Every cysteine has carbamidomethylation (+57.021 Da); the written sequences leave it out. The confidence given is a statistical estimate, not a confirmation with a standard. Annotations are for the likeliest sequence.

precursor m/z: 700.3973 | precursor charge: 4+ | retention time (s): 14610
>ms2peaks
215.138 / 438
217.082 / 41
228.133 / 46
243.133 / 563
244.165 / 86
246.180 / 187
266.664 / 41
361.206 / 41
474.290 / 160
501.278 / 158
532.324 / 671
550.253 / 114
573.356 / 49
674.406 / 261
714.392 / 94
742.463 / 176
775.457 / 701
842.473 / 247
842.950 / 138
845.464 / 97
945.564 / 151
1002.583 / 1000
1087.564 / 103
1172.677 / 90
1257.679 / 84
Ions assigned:
- y2, 246.180
- y3, 361.206
- y4, 474.290
- y5, 573.356
- y6, 674.406
- y7, 775.457
- y9, 945.564
- y10, 1002.583
- y12, 1172.677
- b2, 243.133
- b7, 845.464
- b9, 1087.564
- b11, 1257.679
- b13++, 714.392
- a2, 215.138
- int(GIG), 228.133
Leading candidate: LELFDKVNQLGIGAQGLGGLTTVLDVK
Confidence in the match: almost certain, 99%
Runners-up: none
PTMs: none
Error: +0.4 ppm
Explained intensity: 71%
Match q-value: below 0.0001
Organism: Pseudomonas putida
Measured neutral mass: 2797.560 Da
Residues whose order the peaks leave open: L1-E2, L3-V7, N8-Q9, L10-G11, I12-G13, A14-Q15, G16-L17, G19-L20, V26-K27

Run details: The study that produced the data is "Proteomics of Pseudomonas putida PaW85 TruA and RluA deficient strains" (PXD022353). The sample under study is from Pseudomonas putida KT2440. Conditions of this sample: strain: PaW85 (KT2440 isogenic); material: whole cells; genotype: wild type; medium: M9 glucose + casamino acids; time: mid-log phase. Enzymatic digestion was performed using trypsin. Spectrometer: LTQ Orbitrap XL.